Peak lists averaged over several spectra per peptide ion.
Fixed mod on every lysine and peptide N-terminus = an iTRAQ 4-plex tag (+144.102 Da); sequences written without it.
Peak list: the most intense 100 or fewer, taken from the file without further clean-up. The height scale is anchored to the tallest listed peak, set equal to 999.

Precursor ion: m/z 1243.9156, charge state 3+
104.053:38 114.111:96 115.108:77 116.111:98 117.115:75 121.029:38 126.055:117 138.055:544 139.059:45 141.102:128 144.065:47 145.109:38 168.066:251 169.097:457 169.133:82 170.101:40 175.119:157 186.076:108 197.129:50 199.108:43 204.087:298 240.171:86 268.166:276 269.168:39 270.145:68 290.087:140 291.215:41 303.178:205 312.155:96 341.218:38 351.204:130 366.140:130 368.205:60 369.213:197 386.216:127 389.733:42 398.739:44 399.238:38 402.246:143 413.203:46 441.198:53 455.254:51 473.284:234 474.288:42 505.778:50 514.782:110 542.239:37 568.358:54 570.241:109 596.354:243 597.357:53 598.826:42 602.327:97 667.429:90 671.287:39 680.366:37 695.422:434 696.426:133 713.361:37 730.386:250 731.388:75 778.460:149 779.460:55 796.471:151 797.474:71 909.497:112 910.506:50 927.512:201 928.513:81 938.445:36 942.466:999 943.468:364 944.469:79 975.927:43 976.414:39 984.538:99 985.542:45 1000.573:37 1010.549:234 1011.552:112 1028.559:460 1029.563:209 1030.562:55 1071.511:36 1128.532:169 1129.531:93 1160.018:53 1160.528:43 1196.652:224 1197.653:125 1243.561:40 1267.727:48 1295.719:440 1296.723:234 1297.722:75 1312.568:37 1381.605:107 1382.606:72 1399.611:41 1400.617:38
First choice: GPSPLVTMTPAVPAVTPVDEESS[+79.9663]DGEPDQEAVQR, 0.70 / GPSPLVTMTPAVPAVTPVDEES[+79.9663]SDGEPDQEAVQR, 0.25
Annotated peaks (best match):
  175.119 y1+
  303.178 y2+
  402.246 y3+
  473.284 y4+
  602.327 y5+
  730.386 y6+
  942.466 y8+
  1071.511 y9+
  1128.532 y10+
  386.216 b3+
  596.354 b5+
  695.422 b6+
  796.471 b7+
  927.512 b8+
  1028.559 b9+
  1196.652 b11+
  1295.719 b12+
  713.361 y6-NH3+
  1312.568 y12-H3PO4+
  1399.611 y13-H3PO4+
  368.205 b3-H2O+
  778.460 b7-H2O+
  909.497 b8-H2O+
  1010.549 b9-H2O+
  568.358 a5+
  667.429 a6+
  1000.573 a9+
  1267.727 a12+
  141.102 internal PA-CO
  169.097 internal PA
  169.133 internal VP-CO
  197.129 internal VP
  199.108 internal TP
  268.166 internal PAV
  270.145 internal TPA
  312.155 internal PVD
  369.213 internal TPAV
  413.203 internal TPVD
  441.198 internal PVDE
  570.241 internal PVDEE
  104.053 immonium M
  145.109 tag ion
  114.111 reporter
  115.108 reporter
  116.111 reporter
  117.115 reporter
  170.101 internal PA isotope
  269.168 internal PAV isotope
  474.288 y4+ isotope
  597.357 b5+ isotope
  696.426 b6+ isotope
  731.388 y6+ isotope
  779.460 b7-H2O+ isotope
  797.474 b7+ isotope
  910.506 b8-H2O+ isotope
  928.513 b8+ isotope
  943.468 y8+ isotope
  944.469 y8+ 2nd isotope
  1011.552 b9-H2O+ isotope
  1029.563 b9+ isotope
  1030.562 b9+ 2nd isotope
  1129.531 y10+ isotope
  1197.653 b11+ isotope
  1296.723 b12+ isotope
  1297.722 b12+ 2nd isotope
  1400.617 y13-H3PO4+ isotope

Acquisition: Sample organism: Mus musculus. Fragmentation was carried out by HCD.